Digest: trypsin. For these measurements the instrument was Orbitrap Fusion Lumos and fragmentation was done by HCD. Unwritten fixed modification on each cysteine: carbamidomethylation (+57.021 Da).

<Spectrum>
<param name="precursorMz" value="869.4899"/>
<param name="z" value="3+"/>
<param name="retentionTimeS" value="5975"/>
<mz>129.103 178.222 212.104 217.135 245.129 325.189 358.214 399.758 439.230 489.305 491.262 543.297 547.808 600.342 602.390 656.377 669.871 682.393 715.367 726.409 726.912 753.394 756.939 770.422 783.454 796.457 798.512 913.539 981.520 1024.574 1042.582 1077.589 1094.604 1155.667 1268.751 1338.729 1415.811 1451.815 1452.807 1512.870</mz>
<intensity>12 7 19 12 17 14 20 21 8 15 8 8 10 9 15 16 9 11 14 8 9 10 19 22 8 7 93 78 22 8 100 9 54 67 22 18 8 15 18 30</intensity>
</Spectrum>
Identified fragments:
y(10) 1042.58
y(8) 798.51
y(9) 913.54
y(11) 1155.67
b(9) 1094.60
y(14) 1512.87
b(8) 981.52
y(12) 1268.75
b(6) 770.42
y(8)++ 399.76
internal-LPF 358.21
y(14)++ 756.94
internal-NP 212.10
b(11) 1338.73
b(12) isotope 1452.81
internal-PF 245.13
b(5) 656.38
y(5) 489.31
y(6) 602.39
b(12) 1451.82
internal-PNL 325.19
internal-PFLLED 715.37
internal-PF-CO 217.14
y(1)-H2O 129.10
internal-PNLPFL 682.39
b(9)++ 547.81
b(6)-NH3 753.39
b(11)++ 669.87
b(12)++ isotope 726.91
internal-PFLLE 600.34
internal-NPNL 439.23
y(13) 1415.81
internal-KEWV 543.30
b(8)++ 491.26
y(10)-H2O 1024.57
b(12)++ 726.41
Peptide: LKEWVNPNLPFLLEDPVLSAIAK 90%
PTMs: none; Molecular formula: C124H196N28O33; Theoretical neutral mass: 2605.4520 Da; Precursor error: -1.6 ppm; Bonds covered: 12 of 22; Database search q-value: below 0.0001; Precursor neutral mass: 2605.448 Da